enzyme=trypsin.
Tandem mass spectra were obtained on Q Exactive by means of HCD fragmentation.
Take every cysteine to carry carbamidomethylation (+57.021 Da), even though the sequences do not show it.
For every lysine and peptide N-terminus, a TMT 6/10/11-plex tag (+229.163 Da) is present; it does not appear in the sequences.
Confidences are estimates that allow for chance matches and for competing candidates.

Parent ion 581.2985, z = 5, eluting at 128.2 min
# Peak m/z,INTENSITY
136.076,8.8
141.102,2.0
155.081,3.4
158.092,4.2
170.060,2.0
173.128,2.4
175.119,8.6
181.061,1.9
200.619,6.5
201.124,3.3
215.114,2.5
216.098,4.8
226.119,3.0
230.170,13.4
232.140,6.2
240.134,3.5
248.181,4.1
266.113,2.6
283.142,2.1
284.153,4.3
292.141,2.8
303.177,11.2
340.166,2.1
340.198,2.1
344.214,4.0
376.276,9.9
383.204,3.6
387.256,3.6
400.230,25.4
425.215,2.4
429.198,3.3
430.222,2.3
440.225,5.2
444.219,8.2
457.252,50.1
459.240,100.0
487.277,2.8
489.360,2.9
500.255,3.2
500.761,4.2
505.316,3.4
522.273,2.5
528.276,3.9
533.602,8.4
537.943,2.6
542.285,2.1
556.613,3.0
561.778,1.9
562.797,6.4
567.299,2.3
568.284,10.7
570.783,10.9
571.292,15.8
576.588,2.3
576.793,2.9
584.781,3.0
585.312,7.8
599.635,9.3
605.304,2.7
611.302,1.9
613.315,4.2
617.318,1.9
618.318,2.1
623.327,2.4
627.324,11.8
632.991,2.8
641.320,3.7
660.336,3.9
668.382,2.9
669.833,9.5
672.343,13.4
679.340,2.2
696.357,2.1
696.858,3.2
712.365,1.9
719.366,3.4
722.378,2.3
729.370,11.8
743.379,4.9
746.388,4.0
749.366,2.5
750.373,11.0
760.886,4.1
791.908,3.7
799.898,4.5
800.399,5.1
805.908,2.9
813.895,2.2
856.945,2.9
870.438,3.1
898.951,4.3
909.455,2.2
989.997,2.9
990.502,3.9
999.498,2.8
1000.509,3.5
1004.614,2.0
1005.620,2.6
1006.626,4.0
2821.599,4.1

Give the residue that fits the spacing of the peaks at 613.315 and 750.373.
The gap comes to 137.058. The residue that fits is histidine (H), residue mass 137.059.

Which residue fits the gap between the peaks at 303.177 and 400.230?
The peaks are 97.053 apart, matching proline (P) with residue mass 97.053.

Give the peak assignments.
{"y1": 175.119, "y2": 232.140, "y3": 303.177, "y4": 400.230, "y4^2": 200.619, "y5": 457.252, "y6": 585.312, "y7": 672.343, "y8": 743.379, "b1": 344.214, "b2": 459.240, "b4": 613.315, "b5": 750.373, "b6^2": 444.219, "b7": 1000.509, "b7^2": 500.761, "b10^2": 679.340, "y1-NH3": 158.092, "y2-NH3": 215.114, "y4-NH3": 383.204, "y5-NH3": 440.225, "y6-NH3": 568.284, "a5": 722.378, "PG internal": 155.081, "VT-CO internal": 173.128, "VT internal": 201.124, "SQ internal": 216.098, "GPA internal": 226.119, "QGP internal": 283.142, "PGH internal": 292.141, "PGHH internal": 429.198, "PGHHI internal": 542.285, "tag ion": 230.170}

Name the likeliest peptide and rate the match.
1) NDPGHHIIEDM[+15.9949]WLGVTVASQGPAGR, probability 90%

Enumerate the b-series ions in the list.
b1, b2, b4, b5, b6, b7 and b10.

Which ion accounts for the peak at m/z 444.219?
What appears at m/z 444.219 is b6^2, namely the first 6 residues (NDPGHH), charge 2+.